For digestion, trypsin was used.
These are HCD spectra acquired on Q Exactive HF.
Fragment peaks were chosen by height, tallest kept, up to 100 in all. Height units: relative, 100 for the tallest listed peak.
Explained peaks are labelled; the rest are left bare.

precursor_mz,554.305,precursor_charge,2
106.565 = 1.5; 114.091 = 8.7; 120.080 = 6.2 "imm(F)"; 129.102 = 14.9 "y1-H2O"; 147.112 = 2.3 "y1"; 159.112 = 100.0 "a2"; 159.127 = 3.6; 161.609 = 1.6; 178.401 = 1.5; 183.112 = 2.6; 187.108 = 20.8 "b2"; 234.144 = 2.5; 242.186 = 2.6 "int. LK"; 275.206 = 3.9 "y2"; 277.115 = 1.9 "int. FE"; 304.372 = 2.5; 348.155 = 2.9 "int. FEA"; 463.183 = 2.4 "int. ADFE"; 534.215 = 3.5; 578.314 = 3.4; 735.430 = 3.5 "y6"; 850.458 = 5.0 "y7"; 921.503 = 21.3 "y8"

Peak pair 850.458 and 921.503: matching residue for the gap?
It works out to 71.045, which fits alanine (A) (residue mass 71.037).

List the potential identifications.
SVADFEALKK [high]

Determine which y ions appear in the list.
y1, y2, y6, y7 and y8.

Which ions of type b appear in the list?
b2.

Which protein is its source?
Uncharacterized protein (PCOR1329_LOCUS1615, A0ABN9PJ86, Prorocentrum cordatum), residues 174 to 183.

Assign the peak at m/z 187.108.
The ion observed at m/z 187.108 is b2. It represents the first 2 residues (SV), charge 1+.